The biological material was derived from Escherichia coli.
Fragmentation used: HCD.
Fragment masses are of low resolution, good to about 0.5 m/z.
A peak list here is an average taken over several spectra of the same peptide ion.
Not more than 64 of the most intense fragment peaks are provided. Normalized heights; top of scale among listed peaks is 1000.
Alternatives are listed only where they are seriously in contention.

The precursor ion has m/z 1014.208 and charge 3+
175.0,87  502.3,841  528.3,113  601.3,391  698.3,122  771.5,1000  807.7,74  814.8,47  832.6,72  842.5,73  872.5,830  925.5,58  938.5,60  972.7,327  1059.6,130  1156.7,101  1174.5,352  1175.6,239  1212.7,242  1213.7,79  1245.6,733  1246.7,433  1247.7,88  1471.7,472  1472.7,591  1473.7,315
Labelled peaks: [(175.0, "y1"), (502.3, "y4"), (601.3, "y5"), (771.5, "y7"), (832.6, "b18-H2O++"), (842.5, "b10-NH3"), (872.5, "y8"), (1059.6, "b12"), (1156.7, "b13-H2O"), (1174.5, "b13"), (1175.6, "b13 13C"), (1212.7, "y12"), (1213.7, "y12 13C"), (1245.6, "b14"), (1246.7, "b14 13C"), (1471.7, "b16"), (1472.7, "y14"), (1473.7, "y14 13C")]
Candidates, best first: {"Q[Gln->pyro-Glu]AGIALAGGHSIDAPEPIFGLAVTGIVPTER": 0.90}
Monoisotopic mass: 3039.6029 Da
Protein: Selenide, water dikinase (selD, P16456)
Location: 131-161